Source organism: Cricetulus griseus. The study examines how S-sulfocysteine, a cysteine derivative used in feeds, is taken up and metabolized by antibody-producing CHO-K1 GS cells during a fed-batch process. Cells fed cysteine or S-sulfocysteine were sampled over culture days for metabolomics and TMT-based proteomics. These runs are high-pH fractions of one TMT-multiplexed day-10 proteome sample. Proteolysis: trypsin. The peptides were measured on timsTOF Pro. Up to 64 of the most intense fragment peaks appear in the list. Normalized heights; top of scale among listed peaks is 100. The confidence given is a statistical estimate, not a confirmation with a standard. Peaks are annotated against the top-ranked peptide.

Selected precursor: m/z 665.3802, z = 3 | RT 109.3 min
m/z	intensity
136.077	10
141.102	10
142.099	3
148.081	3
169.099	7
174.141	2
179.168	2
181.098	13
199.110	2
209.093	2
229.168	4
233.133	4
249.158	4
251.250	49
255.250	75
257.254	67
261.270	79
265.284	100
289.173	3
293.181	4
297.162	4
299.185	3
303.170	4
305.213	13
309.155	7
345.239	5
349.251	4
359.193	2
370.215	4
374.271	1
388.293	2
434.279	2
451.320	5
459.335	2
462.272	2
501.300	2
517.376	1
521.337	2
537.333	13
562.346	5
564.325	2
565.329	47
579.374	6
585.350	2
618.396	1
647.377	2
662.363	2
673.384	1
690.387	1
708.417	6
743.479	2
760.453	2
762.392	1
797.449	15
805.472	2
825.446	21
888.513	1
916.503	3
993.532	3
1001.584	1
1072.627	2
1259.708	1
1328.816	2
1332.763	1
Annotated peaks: y1+ +K[TMTpro] (451.320), y2+ +Q (579.374), y3+ +E (708.417), y4+ +P (805.472), y5+ +T[Dehydrated] (888.513), y6+ +L (1001.584), y6++ (501.300), y7+ +A (1072.627), y8++ +P (585.350), y9+ +Y (1332.763), b2+ +[TMTpro]-PY (565.329), b4+ +PY (825.446), b6+ +PA (993.532), y2-NH3+ (562.346), a1+ (374.271), a2+ (537.333), a4+ (797.449), immonium Y (136.077), intact tag (305.213)
Leading candidate: [TMTpro]-PYPYPALT[Dehydrated]PEQK[TMTpro]
Est. probability: 90%
Modifications: a TMTpro tag on the N-terminus, dehydration on T8 and a TMTpro tag on K12; Chemical formula: C83[13C]14H146N16[15N]4O24; Theoretical neutral mass: 1993.1170 Da; Intensity explained: 24%; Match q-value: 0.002; Protein match: Fructose-bisphosphate aldolase (Aldoa, A0A061IB69); Protein positions: 56-67; Taxon: Cricetulus griseus; Neutral mass: 1993.119 Da; Stretches of unproven order: P1-Y2